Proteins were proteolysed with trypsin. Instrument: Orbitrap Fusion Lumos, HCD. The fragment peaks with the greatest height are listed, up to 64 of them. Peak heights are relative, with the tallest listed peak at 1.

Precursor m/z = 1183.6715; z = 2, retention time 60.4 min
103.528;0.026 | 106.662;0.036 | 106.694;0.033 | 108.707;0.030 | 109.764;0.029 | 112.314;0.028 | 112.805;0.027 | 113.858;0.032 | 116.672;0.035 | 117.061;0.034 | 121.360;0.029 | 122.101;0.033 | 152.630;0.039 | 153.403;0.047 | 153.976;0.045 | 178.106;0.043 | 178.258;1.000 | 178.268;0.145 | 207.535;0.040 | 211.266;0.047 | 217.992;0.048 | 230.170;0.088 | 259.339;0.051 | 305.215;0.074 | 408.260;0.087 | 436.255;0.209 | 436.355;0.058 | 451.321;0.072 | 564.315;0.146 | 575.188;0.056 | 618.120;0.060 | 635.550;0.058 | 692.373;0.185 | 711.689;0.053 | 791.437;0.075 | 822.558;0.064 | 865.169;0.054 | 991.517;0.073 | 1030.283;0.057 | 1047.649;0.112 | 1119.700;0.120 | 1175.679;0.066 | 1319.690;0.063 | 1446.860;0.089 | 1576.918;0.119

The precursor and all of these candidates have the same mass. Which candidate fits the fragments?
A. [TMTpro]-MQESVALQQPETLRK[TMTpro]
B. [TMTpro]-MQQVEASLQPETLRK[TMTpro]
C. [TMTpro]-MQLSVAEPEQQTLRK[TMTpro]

Which one? B, [TMTpro]-MQQVEASLQPETLRK[TMTpro]. Matches (b and y ions) = 5 for A, 9 for B and 3 for C.

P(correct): 0.99
Annotated peaks: [(305.215, "cleaved tag"), (408.260, "a(1)"), (436.255, "b(1)"), (451.321, "y(1)"), (564.315, "b(2)"), (692.373, "b(3)"), (791.437, "b(4)"), (991.517, "b(6)"), (1047.649, "y(6)"), (1319.690, "b(9)"), (1446.860, "y(10)")]